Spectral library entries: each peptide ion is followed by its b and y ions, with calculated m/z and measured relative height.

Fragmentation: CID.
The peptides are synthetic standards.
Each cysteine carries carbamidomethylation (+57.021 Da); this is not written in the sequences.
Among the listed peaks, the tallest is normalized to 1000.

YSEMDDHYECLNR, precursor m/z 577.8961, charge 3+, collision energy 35
251.103(130) b2
281.642(10) y4++
289.162(10) y2
380.145(30) b3
402.246(30) y3
427.695(20) y6++
496.224(40) y7++
511.186(20) b4
521.185(30) b8++
553.738(140) y8++
562.277(60) y4
611.251(150) y9++
626.213(40) b5
676.772(300) y10++
691.319(40) y5
741.240(1000) b6
784.809(990) y12++
854.383(30) y6
878.299(10) b7

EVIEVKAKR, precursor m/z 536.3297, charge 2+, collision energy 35
175.119(190) y1
229.118(160) b2
301.211(110) y5++
303.214(70) y2
342.202(80) b3
365.732(70) y6++
374.251(300) y3
422.274(1000) y7++
471.245(110) b4
471.808(290) y8++
502.346(490) y4
570.313(60) b5
601.414(440) y5
698.408(10) b6
730.457(420) y6
769.445(70) b7
843.541(250) y7
897.540(130) b8

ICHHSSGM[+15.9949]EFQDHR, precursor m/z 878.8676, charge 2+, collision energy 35
312.178(514) y2
411.181(135) b3
548.240(162) b4
635.272(81) b5
673.781(162) y11++
702.332(162) y5
742.310(324) y12++
791.812(27) b13++
822.326(81) y13++
831.374(243) y6
926.361(54) b8
1035.431(189) y8
1055.403(81) b9
1122.463(108) y9
1202.472(27) b10
1209.495(270) y10
1346.554(162) y11
1445.557(1000) b12
1483.613(54) y12
1582.616(81) b13

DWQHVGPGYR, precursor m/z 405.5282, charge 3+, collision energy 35
175.119(51) y1
246.632(373) y4++
275.143(169) y5++
284.119(356) b4++
302.114(407) b2
324.677(136) y6++
333.653(68) b5++
338.182(34) y2
362.164(441) b6++
395.204(153) y3
430.172(34) b3
457.236(1000) y8++
492.257(356) y4
549.278(237) y5
550.275(136) y9++
567.231(85) b4
648.346(51) y6
666.299(34) b5
723.321(68) b6

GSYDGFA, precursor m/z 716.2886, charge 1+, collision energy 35
409.172(20) y4
423.151(110) b4
480.173(70) b5
572.235(60) y5
627.241(1000) b6

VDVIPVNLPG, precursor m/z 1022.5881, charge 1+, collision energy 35
596.340(250) y6
623.376(30) b6
709.424(20) y7
737.419(180) b7
850.503(1000) b8
947.556(150) b9